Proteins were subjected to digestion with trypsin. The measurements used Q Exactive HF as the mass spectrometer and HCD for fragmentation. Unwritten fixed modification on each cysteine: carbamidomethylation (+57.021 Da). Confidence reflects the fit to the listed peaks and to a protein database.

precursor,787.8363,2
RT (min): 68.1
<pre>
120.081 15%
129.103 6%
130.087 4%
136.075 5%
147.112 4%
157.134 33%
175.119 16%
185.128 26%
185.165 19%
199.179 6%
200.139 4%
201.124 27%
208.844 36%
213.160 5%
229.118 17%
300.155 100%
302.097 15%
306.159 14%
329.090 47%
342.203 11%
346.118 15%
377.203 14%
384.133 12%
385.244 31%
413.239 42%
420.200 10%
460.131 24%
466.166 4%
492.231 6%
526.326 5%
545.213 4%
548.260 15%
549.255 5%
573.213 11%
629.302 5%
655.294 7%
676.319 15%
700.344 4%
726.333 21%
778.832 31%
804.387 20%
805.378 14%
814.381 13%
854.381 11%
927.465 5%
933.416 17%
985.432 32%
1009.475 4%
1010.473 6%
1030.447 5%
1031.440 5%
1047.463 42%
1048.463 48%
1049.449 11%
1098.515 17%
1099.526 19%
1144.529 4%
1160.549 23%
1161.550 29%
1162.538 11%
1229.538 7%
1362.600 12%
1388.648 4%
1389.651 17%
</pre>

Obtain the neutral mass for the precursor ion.
1573.658 Da, obtained as 2 × (m/z − 1.00728).

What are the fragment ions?
147.112 is y1, 377.203 is y3, 492.231 is y4, 655.294 is y5, 726.333 is y6, 854.381 is y7, 985.432 is y8, 1098.515 is y9, 346.118 is b3, 129.103 is y1-18, 130.087 is y1-17, 329.090 is b3-17, 460.131 is b4-17, 573.213 is b5-17, 778.832 is prec-18^2, 136.075 is imm(Y), 1099.526 is y9 isotope

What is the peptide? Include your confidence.
QGCMLMQAYDTEK, probability 0.99

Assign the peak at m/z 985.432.
The identity of the m/z 985.432 peak is y8: the last 8 residues (MQAYDTEK), charge 1+.